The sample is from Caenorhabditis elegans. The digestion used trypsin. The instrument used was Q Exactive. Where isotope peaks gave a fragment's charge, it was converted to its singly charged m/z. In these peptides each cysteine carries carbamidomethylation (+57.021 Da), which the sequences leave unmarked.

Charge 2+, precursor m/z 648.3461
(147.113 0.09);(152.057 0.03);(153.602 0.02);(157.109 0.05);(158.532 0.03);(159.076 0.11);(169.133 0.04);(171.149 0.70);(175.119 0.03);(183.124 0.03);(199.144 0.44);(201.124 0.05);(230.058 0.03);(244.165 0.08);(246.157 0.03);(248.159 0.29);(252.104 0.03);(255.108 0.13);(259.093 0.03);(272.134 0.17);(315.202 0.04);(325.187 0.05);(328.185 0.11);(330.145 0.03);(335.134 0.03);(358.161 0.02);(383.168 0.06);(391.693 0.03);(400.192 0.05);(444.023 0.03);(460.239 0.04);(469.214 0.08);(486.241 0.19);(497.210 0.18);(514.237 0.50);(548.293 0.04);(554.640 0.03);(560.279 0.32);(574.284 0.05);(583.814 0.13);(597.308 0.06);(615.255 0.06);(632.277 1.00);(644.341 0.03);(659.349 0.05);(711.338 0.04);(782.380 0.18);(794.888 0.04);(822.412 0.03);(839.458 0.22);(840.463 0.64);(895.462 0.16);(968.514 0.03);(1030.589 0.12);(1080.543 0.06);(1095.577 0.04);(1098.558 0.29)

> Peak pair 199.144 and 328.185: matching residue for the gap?
The residue mass of glutamate (E) is 129.043, which matches the gap of 129.041.

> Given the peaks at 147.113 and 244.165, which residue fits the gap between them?
Subtraction gives 97.052, which matches the residue mass of proline (P) (97.053).

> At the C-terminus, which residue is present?
It is lysine (K).

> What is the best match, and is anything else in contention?
VVEEPVQAEAPK (0.99)

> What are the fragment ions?
171.15 is a2+, 199.14 is b2+, 839.46 is y8+, 328.19 is b3+, 147.11 is y1+, 244.17 is y2+, 325.19 is int. PVQ, 315.20 is y3+, 358.16 is int. VEE

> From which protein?
Nucleolar protein 16 (CELE_F49E2.5, A0A4V0IKJ7), residues 308 to 319.

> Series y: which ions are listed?
y1, y2, y3 and y8.

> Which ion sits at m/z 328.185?
The ion b3+ gives the peak at m/z 328.185; it corresponds to the first 3 residues (VVE), charge 1+.

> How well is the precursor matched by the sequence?
Using the theoretical m/z of 648.3457, one obtains an error of +0.6 ppm.